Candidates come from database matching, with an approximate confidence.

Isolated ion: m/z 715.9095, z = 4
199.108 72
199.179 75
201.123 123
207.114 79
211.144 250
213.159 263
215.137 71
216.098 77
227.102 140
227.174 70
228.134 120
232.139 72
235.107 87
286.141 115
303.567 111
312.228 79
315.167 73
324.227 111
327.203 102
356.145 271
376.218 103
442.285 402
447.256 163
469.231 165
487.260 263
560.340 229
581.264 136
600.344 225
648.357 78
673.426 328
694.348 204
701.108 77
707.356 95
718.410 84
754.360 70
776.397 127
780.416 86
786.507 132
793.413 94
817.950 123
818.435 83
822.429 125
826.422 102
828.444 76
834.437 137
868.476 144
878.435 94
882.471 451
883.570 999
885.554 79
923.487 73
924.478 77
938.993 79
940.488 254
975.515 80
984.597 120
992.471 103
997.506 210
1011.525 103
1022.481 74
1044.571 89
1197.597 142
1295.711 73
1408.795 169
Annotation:
m/z 199.108: internal TP
m/z 199.179: internal LL-CO
m/z 207.114: internal AY-CO
m/z 211.144: internal LP
m/z 213.159: b2+
m/z 215.137: internal LT
m/z 227.102: internal PE
m/z 227.174: internal LL
m/z 235.107: internal AY
m/z 312.228: b3+
m/z 324.227: internal LLP
m/z 356.145: internal PEE
m/z 376.218: y3+
m/z 442.285: y8++
m/z 447.256: y4+
m/z 469.231: internal LPEE
m/z 560.340: y5+
m/z 648.357: b12++
m/z 673.426: y6+
m/z 718.410: y13-NH3++
m/z 786.507: y7+
m/z 817.950: b15++
m/z 834.437: b8+
m/z 882.471: b16++
m/z 883.570: y8+
m/z 984.597: y9+
m/z 997.506: b9+
m/z 1295.711: b12+
m/z 1408.795: b13+
Best match: VLVAQHDAYKGLLPEELTPLILATQK
Conf.: confident, 99%
Other contenders: n/a
Formula: C132H218N32O38; Share of listed intensity explained: 58%; Organism: Bos taurus; Order not shown by the fragments: V1-L2, A4-A8, K10-L12, P14-E15, T24-K26
Likely also present: GIDVQQVSLVINYDLPTNR, charge 3, m/z 715.38; its peaks: b3+ 286.141, y4+ 487.260, y5+ 600.344, y7+ 878.435, y8+ 992.471

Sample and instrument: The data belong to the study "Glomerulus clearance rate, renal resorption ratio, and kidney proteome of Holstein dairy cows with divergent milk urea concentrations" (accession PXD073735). Derived from Bos taurus. Sample conditions: strain: German Holstein; material: kidney cortex and medulla; medium: total mixed ration, 15% crude protein. Digestion was done with trypsin. Spectrometer: Q Exactive HF.